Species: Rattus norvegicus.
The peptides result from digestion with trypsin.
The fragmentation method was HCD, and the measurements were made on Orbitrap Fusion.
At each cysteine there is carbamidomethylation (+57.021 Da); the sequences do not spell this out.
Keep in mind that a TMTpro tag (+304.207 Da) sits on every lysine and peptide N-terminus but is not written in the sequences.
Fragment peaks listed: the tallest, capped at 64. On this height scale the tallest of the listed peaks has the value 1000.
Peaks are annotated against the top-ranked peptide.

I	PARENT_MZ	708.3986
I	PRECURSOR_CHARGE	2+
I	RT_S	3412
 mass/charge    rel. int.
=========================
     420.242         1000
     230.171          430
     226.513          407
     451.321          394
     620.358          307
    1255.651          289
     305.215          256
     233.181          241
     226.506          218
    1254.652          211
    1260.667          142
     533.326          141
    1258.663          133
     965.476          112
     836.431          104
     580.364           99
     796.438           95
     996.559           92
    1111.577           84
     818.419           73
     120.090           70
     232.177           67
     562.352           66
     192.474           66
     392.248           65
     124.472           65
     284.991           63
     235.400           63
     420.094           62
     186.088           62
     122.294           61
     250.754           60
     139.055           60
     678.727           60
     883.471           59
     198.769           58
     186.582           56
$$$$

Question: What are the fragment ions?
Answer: 451.321 is y1 +K; 580.364 is y2 +E; 796.438 is y4 +SE; 883.471 is y5 +S; 996.559 is y6 +L; 420.242 is b1 +D; 533.326 is b2 +L; 620.358 is b3 +S; 836.431 is b5 +SE; 965.476 is b6 +E; 562.352 is y2-H2O; 818.419 is b5-H2O; 392.248 is a1; 305.215 is cleaved tag

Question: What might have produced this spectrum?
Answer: DLSSEEK (confidence 0.95)

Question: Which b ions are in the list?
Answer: b1, b2, b3, b5 and b6.

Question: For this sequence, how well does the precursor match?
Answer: The m/z should be 708.3973 in theory, so the error is +1.8 ppm.

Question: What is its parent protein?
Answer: Tetraspanin-2 (Tspan2, Q9JJW1), residues 44 to 50.